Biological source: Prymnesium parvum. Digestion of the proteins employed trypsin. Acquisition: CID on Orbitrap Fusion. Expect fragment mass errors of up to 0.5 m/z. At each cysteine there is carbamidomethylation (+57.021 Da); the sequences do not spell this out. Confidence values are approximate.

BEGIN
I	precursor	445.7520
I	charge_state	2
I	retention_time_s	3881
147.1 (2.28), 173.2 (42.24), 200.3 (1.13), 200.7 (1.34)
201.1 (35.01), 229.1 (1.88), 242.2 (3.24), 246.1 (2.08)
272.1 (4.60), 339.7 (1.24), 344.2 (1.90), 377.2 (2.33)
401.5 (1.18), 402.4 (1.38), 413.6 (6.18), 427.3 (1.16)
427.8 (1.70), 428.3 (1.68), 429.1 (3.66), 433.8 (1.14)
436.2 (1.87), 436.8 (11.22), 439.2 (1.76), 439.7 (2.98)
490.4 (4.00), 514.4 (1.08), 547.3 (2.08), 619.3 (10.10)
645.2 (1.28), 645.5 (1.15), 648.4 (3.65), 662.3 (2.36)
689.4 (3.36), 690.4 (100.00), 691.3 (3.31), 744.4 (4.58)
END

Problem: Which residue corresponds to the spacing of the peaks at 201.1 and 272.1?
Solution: Here the gap is 71.0, a match for alanine (A) with its residue mass of 71.0.

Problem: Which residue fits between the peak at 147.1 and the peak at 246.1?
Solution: Difference 99.0, in line with valine (V) (residue mass 99.1).

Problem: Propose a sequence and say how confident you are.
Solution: SLAEIMVK (0.99)

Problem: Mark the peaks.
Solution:
  147.1 y1
  246.1 y2
  377.2 y3
  490.4 y4
  619.3 y5
  690.4 y6
  201.1 b2
  272.1 b3
  744.4 b7
  173.2 a2
  436.8 p-H2O 2+
  691.3 y6 isotope

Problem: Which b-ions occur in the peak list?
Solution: b2, b3 and b7.

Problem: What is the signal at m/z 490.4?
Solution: The peak at m/z 490.4 is y4: the last 4 residues (IMVK), charge 1+.

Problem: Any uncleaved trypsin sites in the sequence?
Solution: There are none.

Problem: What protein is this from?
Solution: RNA helicase (AB1Y20_023078, A0AB34JG25), residues 488 to 495.